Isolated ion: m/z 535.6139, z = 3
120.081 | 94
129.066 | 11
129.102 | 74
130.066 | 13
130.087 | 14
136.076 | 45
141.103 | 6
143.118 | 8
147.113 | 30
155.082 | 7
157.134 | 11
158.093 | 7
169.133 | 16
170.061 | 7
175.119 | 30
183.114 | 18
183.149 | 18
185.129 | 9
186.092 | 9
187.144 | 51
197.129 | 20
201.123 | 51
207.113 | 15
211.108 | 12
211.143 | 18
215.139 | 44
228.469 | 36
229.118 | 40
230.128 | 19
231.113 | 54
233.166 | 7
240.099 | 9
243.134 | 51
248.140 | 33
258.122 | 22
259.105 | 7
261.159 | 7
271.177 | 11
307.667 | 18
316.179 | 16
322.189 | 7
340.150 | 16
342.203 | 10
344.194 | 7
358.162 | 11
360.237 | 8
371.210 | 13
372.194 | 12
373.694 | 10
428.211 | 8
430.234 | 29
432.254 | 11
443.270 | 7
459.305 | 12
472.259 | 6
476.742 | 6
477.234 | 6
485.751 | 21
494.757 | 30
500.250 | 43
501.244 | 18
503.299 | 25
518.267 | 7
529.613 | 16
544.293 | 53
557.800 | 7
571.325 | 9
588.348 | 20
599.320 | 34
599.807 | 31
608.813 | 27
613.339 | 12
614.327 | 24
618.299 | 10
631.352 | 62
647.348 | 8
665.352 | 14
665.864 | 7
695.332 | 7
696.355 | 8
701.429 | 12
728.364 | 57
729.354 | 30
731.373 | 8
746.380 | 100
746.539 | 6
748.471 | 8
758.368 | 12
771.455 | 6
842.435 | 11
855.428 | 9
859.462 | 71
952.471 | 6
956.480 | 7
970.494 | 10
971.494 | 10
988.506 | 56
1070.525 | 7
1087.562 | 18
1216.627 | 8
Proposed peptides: {"QFLEVELDQAREK": "near certain"}
Modified residues: none
Precursor mass error: -0.4 ppm
Bonds covered: 10 of 12
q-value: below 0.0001
Precursor neutral mass: 1603.820 Da
Residues the ladder does not order: Q1-L3
Fragment assignments:
746.380 b6
120.081 Imm-F
129.102 y1-H2O
859.462 b7
631.352 y5
728.364 b6-H2O
988.506 y8
544.293 y9++
243.134 internal LE
201.123 internal EV-CO
215.139 internal LE-CO
500.250 b4-H2O
229.118 internal EV
599.320 b5-H2O
248.140 a2
599.807 y10-H2O++
494.757 y8++
729.354 b6-NH3
147.113 y1
430.234 y7++
608.813 y10++
503.299 y4
614.327 y5-NH3
258.122 b2-H2O
485.751 y8-H2O++
501.244 b4-NH3
1087.562 y9
307.667 y5-NH3++
316.179 y5++
529.613 parent-H2O+++
340.150 internal EVE-H2O
665.352 b11++
130.087 y1-NH3
130.066 y2-NH3++
371.210 b3-H2O
613.339 y5-H2O
211.108 internal EV-H2O
372.194 b3-NH3
842.435 b7-NH3
432.254 y3
358.162 internal EVE
971.494 y8-NH3
970.494 y8-H2O
342.203 internal LEV
373.694 y6++
1216.627 y10
261.159 internal FL
956.480 b8-H2O
233.166 internal FL-CO
259.105 b2-NH3
518.267 b4

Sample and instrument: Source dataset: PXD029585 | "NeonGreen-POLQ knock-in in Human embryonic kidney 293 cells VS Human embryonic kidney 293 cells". The sample was prepared from Homo sapiens. Conditions of this sample: strain: HEK-293T; material: nuclear extract; extract: mNeonGreen-Trap immunoprecipitation. For digestion, trypsin was used. Precursors were fragmented using HCD; instrument: Orbitrap Exploris 480.